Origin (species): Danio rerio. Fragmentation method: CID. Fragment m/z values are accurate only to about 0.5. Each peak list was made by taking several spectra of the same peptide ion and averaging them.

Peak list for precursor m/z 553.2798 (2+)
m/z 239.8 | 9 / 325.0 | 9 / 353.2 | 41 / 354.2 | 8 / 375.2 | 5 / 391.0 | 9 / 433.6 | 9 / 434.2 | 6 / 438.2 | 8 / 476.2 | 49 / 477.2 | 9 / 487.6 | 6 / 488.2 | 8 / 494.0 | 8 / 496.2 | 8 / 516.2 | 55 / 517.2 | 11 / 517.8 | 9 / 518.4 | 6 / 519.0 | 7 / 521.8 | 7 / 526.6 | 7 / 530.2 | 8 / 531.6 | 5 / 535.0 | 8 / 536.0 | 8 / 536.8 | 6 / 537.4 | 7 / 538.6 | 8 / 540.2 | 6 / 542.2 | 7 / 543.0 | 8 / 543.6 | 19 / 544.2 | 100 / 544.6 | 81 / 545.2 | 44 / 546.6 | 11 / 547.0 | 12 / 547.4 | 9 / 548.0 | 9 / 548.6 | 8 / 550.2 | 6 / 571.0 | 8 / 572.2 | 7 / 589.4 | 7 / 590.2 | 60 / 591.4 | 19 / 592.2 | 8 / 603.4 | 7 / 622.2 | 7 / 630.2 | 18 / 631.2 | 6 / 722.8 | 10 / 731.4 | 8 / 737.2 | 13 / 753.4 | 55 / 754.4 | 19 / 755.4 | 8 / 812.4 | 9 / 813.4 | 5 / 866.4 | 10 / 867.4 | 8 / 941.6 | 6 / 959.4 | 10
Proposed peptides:
1) Q[-17.0265]QIYNTVEK | 0.99
Modifications: cyclisation to pyroglutamate on Q1
Molecular formula: C49H76N12O17
Theoretical neutral mass: 1104.5451 Da
Peak labels: a3 325.0, b3 353.2, b3 M+1 354.2, y3 375.2, y7++ 433.6, y4 476.2, y4 M+1 477.2, a4 488.2, b4 516.2, b4 M+1 517.2, precursor-H2O++ 544.2, y5 590.2, b5 630.2, b5 M+1 631.2, b6 731.4, y6 753.4, y6 M+1 754.4, b7-H2O 812.4, y7 866.4, b8 959.4